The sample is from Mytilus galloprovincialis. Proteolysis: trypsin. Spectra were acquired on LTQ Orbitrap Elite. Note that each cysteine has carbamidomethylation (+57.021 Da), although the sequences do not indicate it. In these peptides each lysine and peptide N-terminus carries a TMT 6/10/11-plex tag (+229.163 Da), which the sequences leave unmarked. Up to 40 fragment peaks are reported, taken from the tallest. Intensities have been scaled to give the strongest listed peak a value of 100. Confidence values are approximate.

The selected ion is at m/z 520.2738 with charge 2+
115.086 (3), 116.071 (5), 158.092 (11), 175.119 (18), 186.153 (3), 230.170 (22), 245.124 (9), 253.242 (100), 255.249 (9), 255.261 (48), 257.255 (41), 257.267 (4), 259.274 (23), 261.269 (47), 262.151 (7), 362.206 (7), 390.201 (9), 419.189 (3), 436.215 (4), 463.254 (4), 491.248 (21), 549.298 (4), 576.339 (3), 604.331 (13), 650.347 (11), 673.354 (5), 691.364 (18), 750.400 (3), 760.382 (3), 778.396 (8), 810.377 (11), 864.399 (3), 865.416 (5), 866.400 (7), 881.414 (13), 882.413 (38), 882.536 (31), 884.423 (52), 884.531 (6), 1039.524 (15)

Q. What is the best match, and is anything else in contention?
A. CTLSSSR
Certainty: high, 99%

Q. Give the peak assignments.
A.
| m/z | ion |
|---|---|
| 175.119 | y1 |
| 262.151 | y2 |
| 436.215 | y4 |
| 549.298 | y5 |
| 650.347 | y6 |
| 390.201 | b1 |
| 491.248 | b2 |
| 604.331 | b3 |
| 691.364 | b4 |
| 778.396 | b5 |
| 158.092 | y1-NH3 |
| 245.124 | y2-NH3 |
| 419.189 | y4-NH3 |
| 673.354 | b4-H2O |
| 760.382 | b5-H2O |
| 362.206 | a1 |
| 463.254 | a2 |
| 576.339 | a3 |
| 750.400 | a5 |
| 230.170 | whole tag |